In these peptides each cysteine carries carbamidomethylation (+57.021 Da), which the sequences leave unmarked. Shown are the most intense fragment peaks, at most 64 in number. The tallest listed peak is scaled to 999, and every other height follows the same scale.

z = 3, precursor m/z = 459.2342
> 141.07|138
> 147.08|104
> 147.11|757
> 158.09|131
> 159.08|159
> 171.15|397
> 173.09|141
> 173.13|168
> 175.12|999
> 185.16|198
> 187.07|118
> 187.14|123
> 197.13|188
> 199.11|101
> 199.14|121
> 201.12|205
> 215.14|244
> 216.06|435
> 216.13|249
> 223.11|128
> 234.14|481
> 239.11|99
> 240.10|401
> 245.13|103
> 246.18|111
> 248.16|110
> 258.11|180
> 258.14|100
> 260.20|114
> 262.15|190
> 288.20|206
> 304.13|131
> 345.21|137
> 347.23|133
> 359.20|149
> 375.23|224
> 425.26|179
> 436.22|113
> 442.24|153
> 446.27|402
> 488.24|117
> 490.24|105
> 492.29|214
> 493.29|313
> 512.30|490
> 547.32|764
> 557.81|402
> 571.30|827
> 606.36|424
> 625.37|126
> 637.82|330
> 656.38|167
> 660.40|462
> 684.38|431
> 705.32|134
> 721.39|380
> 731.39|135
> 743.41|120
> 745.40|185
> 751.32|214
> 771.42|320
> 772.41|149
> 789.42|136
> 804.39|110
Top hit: TCGRFEISHIR (high)
Modifications: only the fixed ones
Theoretical neutral mass: 1374.6827 Da
Error: -1.4 ppm
Explained intensity: 21%
Species: Bos taurus
Neutral mass: 1374.681 Da
Order taken from the database: G3-E6
Peak annotations: y1-NH3 158.09, y1 175.12, y2 288.20, y3 425.26, y7-H2O^2+ 442.24, internal GRFE 490.24, y4 512.30, y9^2+ 557.81, y5 625.37, y10^2+ 637.82, b6 751.32

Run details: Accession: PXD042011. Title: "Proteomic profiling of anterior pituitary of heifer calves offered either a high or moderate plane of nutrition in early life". The sample derives from Bos taurus. Sample conditions: material: anterior pituitary; time: 21 weeks of age. Cleaved with trypsin. For these measurements the instrument was Q Exactive HF and fragmentation was done by HCD.